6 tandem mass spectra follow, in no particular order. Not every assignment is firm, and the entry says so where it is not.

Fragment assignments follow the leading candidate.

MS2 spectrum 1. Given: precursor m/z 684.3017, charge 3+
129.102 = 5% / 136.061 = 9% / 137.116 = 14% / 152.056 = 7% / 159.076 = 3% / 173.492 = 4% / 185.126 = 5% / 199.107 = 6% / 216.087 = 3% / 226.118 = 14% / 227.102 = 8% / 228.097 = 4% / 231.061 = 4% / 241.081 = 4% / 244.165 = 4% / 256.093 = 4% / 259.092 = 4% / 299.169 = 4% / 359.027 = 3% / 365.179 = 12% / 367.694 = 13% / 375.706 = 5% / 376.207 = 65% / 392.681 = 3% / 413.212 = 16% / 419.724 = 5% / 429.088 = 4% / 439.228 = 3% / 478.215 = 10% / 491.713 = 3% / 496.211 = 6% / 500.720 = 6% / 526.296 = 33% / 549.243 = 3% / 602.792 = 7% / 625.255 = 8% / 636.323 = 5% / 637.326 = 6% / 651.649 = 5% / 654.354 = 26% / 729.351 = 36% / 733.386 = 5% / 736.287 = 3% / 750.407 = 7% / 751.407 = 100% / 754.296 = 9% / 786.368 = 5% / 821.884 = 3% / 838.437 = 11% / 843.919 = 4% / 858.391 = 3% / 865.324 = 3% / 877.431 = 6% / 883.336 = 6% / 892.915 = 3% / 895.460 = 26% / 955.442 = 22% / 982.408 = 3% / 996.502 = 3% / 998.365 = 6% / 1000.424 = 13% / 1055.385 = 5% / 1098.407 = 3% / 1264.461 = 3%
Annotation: 159.076 is GT internal; 185.126 is y1; 226.118 is PQ internal; 231.061 is b2; 241.081 is EE-H2O internal; 259.092 is EE internal; 299.169 is y2; 367.694 is y6-NH3++; 376.207 is y6++; 413.212 is y3; 419.724 is y7++; 439.228 is y8-H2O++; 496.211 is b4; 526.296 is y4; 625.255 is b5; 637.326 is y5-NH3; 654.354 is y5; 736.287 is b6-H2O; 751.407 is y6; 754.296 is b6; 838.437 is y7; 865.324 is b7-H2O; 883.336 is b7; 895.460 is y8; 996.502 is y9; 998.365 is b8; 1055.385 is b9
Peptide candidates:
  DDK[Label:13C(6)15N(2)]EEEEDGTGSPQLNNR[Label:13C(6)15N(4)] (prob. 0.99)

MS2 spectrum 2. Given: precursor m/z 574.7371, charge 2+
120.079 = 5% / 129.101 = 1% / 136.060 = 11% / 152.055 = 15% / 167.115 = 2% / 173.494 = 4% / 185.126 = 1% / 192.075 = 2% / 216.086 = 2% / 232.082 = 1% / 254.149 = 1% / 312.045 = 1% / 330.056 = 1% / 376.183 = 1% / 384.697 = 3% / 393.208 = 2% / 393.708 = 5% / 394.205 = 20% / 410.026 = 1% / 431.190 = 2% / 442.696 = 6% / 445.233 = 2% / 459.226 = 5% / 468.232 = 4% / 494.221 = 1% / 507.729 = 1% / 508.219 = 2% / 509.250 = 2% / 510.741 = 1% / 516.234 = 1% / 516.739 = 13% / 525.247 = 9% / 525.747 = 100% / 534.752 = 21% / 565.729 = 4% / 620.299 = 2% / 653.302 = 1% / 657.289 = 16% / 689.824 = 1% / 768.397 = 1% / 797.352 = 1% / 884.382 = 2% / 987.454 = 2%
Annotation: 254.149 is b2; 393.208 is PER[Label:13C(6)15N(4)] internal; 393.708 is b7-H3PO4++; 394.205 is b4-H3PO4; 431.190 is y3; 442.696 is b7++; 459.226 is b8-H3PO4++; 508.219 is b8++; 525.747 is precursor-H3PO4++; 565.729 is precursor-H2O++; 620.299 is b6-H3PO4; 657.289 is y5; 797.352 is y7-H3PO4; 884.382 is b7
Peptide candidates:
  R[Label:13C(6)15N(4)]SAS[Phospho]PER[Label:13C(6)15N(4)]MD (prob. 0.98)

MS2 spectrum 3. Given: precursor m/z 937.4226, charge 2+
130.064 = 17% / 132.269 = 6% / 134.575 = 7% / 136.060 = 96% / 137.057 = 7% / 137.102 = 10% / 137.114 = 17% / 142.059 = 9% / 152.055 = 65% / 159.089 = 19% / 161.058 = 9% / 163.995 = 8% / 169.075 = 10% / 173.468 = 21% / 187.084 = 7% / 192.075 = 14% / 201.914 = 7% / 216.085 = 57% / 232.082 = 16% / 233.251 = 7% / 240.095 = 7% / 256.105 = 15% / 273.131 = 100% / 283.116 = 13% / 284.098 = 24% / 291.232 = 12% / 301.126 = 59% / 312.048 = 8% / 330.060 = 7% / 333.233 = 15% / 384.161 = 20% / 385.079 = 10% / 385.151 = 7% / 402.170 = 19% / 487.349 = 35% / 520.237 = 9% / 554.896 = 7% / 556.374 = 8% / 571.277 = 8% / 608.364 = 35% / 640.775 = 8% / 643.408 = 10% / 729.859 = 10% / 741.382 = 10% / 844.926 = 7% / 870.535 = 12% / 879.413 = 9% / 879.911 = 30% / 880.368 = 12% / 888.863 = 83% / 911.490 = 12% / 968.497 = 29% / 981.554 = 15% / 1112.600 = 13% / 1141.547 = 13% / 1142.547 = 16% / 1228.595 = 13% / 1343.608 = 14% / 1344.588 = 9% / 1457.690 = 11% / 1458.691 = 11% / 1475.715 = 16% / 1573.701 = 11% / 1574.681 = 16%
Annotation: 137.114 is y1-H2O; 159.089 is immonium W; 273.131 is a2; 283.116 is b2-H2O; 284.098 is b2-NH3; 291.232 is y2; 301.126 is b2; 333.233 is PVK[Label:13C(6)15N(2)] internal; 384.161 is b3-H2O; 385.151 is b3-NH3; 402.170 is b3; 487.349 is y4; 556.374 is y5-H3PO4; 643.408 is y6-H3PO4; 741.382 is y6; 870.535 is y9-H3PO4; 880.368 is y15++; 911.490 is y8; 968.497 is y9; 1228.595 is y11; 1343.608 is y12; 1475.715 is y14-H3PO4; 1573.701 is y14; 1574.681 is y14 M+1
Peptide candidates:
  NWTEDMEGGISS[Phospho]PVK[Label:13C(6)15N(2)]K[Label:13C(6)15N(2)] (prob. 0.90)
  NWTEDMEGGIS[Phospho]SPVK[Label:13C(6)15N(2)]K[Label:13C(6)15N(2)] (prob. 0.10)
The doubt is over which residue is modified.

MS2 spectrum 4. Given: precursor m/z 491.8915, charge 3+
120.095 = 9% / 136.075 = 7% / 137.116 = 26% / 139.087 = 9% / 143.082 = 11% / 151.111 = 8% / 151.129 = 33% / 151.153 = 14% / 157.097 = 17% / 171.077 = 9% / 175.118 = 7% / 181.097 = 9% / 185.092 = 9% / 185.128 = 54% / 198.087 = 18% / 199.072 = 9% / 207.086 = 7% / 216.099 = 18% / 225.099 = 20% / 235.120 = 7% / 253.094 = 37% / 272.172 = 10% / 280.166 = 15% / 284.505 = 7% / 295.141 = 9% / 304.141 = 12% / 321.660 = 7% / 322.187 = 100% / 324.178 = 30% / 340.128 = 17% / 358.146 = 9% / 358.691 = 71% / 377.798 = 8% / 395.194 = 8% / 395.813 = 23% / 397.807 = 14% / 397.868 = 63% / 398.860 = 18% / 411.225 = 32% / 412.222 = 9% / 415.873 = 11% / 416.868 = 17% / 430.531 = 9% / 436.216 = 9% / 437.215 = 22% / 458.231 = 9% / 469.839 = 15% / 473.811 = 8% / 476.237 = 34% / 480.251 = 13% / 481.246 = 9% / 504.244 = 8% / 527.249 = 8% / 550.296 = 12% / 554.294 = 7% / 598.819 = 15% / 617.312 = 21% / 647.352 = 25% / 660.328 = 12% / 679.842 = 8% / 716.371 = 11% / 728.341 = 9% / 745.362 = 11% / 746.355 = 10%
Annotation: 157.097 is a2; 185.092 is b2; 185.128 is y1; 304.141 is b3-H2O; 321.660 is b6-H2O++; 322.187 is y2; 324.178 is y5++; 340.128 is HDS internal; 358.691 is y6-H3PO4++; 430.531 is y10+++; 437.215 is y3; 476.237 is HDSK[Label:13C(6)15N(2)] internal; 550.296 is y4; 647.352 is y5; 660.328 is b6; 716.371 is y6-H3PO4
Peptide candidates:
  SPHDSK[Label:13C(6)15N(2)]S[Phospho]PLDHR[Label:13C(6)15N(4)] (prob. 0.90)

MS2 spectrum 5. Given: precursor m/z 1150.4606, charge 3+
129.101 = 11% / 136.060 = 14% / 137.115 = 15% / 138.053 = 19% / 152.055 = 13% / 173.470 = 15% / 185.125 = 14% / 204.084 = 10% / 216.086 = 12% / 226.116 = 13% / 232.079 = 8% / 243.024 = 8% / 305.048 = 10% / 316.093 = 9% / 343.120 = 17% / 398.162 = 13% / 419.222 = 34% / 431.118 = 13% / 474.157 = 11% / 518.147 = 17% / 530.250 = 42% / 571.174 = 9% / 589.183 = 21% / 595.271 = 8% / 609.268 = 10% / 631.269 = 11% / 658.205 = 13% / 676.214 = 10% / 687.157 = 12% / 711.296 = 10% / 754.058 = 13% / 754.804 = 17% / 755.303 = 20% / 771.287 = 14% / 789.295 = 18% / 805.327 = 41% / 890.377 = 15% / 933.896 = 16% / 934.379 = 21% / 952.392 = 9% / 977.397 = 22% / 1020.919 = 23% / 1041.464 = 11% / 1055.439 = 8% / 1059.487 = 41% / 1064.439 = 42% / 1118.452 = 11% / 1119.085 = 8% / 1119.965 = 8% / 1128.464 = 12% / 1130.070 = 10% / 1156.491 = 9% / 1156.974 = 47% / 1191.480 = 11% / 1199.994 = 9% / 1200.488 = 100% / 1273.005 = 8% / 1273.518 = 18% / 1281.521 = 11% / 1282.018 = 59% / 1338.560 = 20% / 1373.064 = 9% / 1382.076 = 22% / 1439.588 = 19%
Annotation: 185.125 is y1; 343.120 is b4-H3PO4; 419.222 is y3; 474.157 is b5-H3PO4; 530.250 is y9++; 589.183 is b6-H3PO4; 631.269 is y11++; 676.214 is b7-H3PO4; 687.157 is b6; 711.296 is y12++; 754.804 is y13++; 755.303 is y13++ M+1; 789.295 is b8-H3PO4; 805.327 is y14++; 890.377 is y16++; 933.896 is y17++; 977.397 is y18++; 1020.919 is y19++; 1041.464 is y9-H2O; 1055.439 is y20-H2O++; 1059.487 is y9; 1064.439 is y20++; 1119.965 is y21-NH3++; 1128.464 is y21++; 1156.491 is y10-H2O; 1156.974 is y22++; 1191.480 is y23-H2O++; 1200.488 is y23++; 1273.005 is y24-H2O++; 1273.518 is y24-NH3++; 1282.018 is y24++; 1338.560 is y25++; 1373.064 is y26-H2O++; 1382.076 is y26++; 1439.588 is y27++
Peptide candidates:
  ASDS[Phospho]MDSLYSGQSSSSGITSC[Carbamidomethyl]SDGTSNR[Label:13C(6)15N(4)]DSFR[Label:13C(6)15N(4)] (prob. 0.50)
  AS[Phospho]DSMDSLYSGQSSSSGITSC[Carbamidomethyl]SDGTSNR[Label:13C(6)15N(4)]DSFR[Label:13C(6)15N(4)] (prob. 0.45)
The doubt is over which residue is modified.

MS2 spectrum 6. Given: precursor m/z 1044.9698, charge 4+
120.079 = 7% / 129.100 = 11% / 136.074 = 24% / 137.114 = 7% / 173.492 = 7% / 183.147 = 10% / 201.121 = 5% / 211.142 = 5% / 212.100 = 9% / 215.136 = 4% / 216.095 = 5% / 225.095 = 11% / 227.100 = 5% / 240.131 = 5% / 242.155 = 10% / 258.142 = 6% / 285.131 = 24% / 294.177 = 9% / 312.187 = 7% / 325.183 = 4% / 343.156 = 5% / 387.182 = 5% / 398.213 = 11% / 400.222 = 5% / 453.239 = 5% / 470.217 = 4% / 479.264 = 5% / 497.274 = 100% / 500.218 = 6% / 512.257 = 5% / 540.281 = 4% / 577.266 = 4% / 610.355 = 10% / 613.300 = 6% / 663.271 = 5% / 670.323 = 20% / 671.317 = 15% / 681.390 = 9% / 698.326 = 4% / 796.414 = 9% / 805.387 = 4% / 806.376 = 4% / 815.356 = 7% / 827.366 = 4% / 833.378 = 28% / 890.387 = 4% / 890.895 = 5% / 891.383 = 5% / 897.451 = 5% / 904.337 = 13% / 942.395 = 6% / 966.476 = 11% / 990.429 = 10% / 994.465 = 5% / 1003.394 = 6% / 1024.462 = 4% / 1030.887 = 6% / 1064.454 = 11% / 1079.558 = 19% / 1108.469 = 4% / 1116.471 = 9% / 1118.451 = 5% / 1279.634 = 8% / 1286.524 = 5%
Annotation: 120.079 is immonium F; 137.114 is y1-H2O; 183.147 is LP-CO internal; 201.121 is SL internal; 211.142 is LP internal; 212.100 is NP internal; 216.095 is NT internal; 240.131 is y5-H2O++; 242.155 is y2; 285.131 is b2; 325.183 is PNL internal; 343.156 is PSAS internal; 398.213 is b3; 400.222 is y4; 453.239 is PNLQ internal; 479.264 is y5-H2O; 497.274 is y5; 512.257 is b4; 540.281 is y11-H3PO4++; 610.355 is y6; 681.390 is y7; 698.326 is b5; 796.414 is y8; 827.366 is b6; 890.387 is b14++; 890.895 is b14++ M+1; 891.383 is b22+++; 897.451 is y9; 942.395 is b7; 966.476 is y10-H3PO4; 990.429 is b16++; 1064.454 is y10; 1079.558 is y11-H3PO4; 1286.524 is b10
Peptide candidates:
  FHINWEDNTEK[Label:13C(6)15N(2)]LEDAESS[Phospho]NPNLQSLLS[Phospho]TDALPSASK[Label:13C(6)15N(2)] (prob. 0.35)
  FHINWEDNTEK[Label:13C(6)15N(2)]LEDAESSNPNLQS[Phospho]LLS[Phospho]TDALPSASK[Label:13C(6)15N(2)] (prob. 0.30)
  FHINWEDNTEK[Label:13C(6)15N(2)]LEDAES[Phospho]SNPNLQSLLS[Phospho]TDALPSASK[Label:13C(6)15N(2)] (prob. 0.25)
The doubt is over which residue is modified.

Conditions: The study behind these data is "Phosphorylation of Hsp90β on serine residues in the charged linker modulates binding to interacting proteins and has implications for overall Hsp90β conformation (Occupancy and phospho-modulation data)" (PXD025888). Derived from Homo sapiens. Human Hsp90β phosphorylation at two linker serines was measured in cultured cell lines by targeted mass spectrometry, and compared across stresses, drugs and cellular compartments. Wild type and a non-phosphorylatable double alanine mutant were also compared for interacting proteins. Mass spectrometer used: Orbitrap Fusion.